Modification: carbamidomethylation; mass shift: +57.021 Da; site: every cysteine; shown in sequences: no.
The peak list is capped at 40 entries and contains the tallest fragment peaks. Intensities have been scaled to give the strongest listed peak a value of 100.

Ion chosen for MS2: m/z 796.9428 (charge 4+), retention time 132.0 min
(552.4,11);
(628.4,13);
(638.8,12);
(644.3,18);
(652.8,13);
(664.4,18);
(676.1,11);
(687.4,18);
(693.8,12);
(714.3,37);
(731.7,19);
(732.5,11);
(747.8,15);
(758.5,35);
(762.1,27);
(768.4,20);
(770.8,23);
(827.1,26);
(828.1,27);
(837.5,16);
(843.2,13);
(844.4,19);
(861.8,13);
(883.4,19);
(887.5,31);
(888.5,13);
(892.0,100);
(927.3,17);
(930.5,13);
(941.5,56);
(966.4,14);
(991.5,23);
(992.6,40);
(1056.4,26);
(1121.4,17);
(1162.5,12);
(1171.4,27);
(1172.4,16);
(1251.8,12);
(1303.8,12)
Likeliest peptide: [+26.0157]-DFSKNLITEETVELLVKLAKEANVEGLR
Match confidence: 0.75
Observed mass: 3183.742 Da
Fragment ions:
(552.4,11) [?];
(628.4,13) [?];
(638.8,12) [?];
(644.3,18) [?];
(652.8,13) [b11(2+)];
(664.4,18) [y12(2+)];
(676.1,11) [?];
(687.4,18) [y6];
(693.8,12) [?];
(714.3,37) [b6-NH3 or y13(2+)];
(731.7,19) [?];
(732.5,11) [?];
(747.8,15) [?];
(758.5,35) [y7];
(762.1,27) [?];
(768.4,20) [?];
(770.8,23) [y14(2+)];
(827.1,26) [y15(2+)];
(828.1,27) [?];
(837.5,16) [?];
(843.2,13) [?];
(844.4,19) [b7];
(861.8,13) [?];
(883.4,19) [?];
(887.5,31) [y8];
(888.5,13) [y8 isotope];
(892.0,100) [y16(2+)];
(927.3,17) [?];
(930.5,13) [?];
(941.5,56) [y17(2+)];
(966.4,14) [?];
(991.5,23) [y18(2+)];
(992.6,40) [?];
(1056.4,26) [y19(2+)];
(1121.4,17) [?];
(1162.5,12) [?];
(1171.4,27) [y21(2+)];
(1172.4,16) [?];
(1251.8,12) [?];
(1303.8,12) [?]

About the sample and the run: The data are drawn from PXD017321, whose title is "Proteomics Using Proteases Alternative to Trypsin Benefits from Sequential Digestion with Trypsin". The analysed material came from Schizosaccharomyces pombe OY26. Conditions of this sample: strain: oy26; material: whole cell lysate; extract: in-gel digest with AspN. Protease for the digest: Asp-N. Note that the data were acquired on LTQ Orbitrap Elite with CID fragmentation. The fragment scans are low resolution (about ±0.5 m/z).